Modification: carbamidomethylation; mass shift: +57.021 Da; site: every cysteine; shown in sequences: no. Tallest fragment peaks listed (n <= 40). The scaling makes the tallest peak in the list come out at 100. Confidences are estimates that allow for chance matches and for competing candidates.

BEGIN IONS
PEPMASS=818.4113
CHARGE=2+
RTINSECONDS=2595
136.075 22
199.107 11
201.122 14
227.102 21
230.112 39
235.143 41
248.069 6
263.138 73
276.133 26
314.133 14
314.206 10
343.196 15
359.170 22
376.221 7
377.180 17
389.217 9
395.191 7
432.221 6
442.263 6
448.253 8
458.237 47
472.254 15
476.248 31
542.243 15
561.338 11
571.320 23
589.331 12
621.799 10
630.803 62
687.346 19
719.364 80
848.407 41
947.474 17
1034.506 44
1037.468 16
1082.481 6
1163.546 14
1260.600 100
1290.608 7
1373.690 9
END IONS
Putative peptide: YVLPESVEPSSVSSR
Probability: 99%
Competing matches: none in contention
Modified residues: none | Elemental formula: C71H114N18O26 | Theoretical neutral mass: 1634.8152 Da | Share of listed intensity explained: 64% | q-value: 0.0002 | Protein: Heat shock protein beta-6-like (LOC116303826, A0A6P8IQR8) | Cleavage: one end was not made by the enzyme
Identified fragments: 136.075 is Imm-Y | 199.107 is int. PE-CO | 227.102 is int. PE | 235.143 is a2+ | 263.138 is b2+ | 314.133 is int. PES | 376.221 is b3+ | 448.253 is y4+ | 542.243 is int. PESVE | 621.799 is y12-H2O++ | 630.803 is y12++ | 687.346 is y13++ | 719.364 is y7+ | 848.407 is y8+ | 947.474 is y9+ | 1034.506 is y10+ | 1163.546 is y11+ | 1260.600 is y12+ | 1373.690 is y13+

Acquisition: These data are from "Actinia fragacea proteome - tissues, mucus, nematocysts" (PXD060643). The biological material was derived from Actinia fragacea. Sample details: extract: SDT buffer protein extract, trypsin digest. The digestion used trypsin. The instrument was Q Exactive HF, and the fragmentation method was HCD.